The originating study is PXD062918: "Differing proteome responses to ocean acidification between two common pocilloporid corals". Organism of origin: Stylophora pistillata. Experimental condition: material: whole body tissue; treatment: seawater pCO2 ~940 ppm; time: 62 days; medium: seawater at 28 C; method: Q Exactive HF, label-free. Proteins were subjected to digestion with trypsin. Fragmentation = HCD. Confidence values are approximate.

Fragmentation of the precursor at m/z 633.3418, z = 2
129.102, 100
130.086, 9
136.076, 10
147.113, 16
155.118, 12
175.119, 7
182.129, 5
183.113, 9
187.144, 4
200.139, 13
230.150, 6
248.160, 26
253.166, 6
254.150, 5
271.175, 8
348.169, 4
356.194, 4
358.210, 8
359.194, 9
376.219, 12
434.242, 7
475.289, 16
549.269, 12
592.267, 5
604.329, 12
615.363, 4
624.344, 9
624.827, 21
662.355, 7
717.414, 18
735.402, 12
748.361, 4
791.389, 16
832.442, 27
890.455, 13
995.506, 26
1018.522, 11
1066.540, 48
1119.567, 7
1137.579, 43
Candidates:
* KAAYDIEVQTK | secure
Error: +2.2 ppm
Share of listed intensity explained: 89%
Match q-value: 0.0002
From protein: Flotillin-1 (Flo-1, A0A2B4SGY9)
Position in protein: 222-232
Species: Stylophora pistillata
Precursor neutral mass: 1264.669 Da
Assignments: 129.102 = y1-H2O, 130.086 = y1-NH3, 136.076 = imm. Y, 147.113 = y1, 182.129 = b2-H2O, 183.113 = b2-NH3, 200.139 = b2, 230.150 = y2-H2O, 248.160 = y2, 253.166 = b3-H2O, 254.150 = b3-NH3, 271.175 = b3, 358.210 = y3-H2O, 359.194 = y3-NH3, 376.219 = y3, 434.242 = b4, 475.289 = y4, 549.269 = b5, 604.329 = y5, 624.827 = parent-NH3++, 662.355 = b6, 717.414 = y6, 791.389 = b7, 832.442 = y7, 890.455 = b8, 995.506 = y8, 1018.522 = b9, 1066.540 = y9, 1119.567 = b10, 1137.579 = y10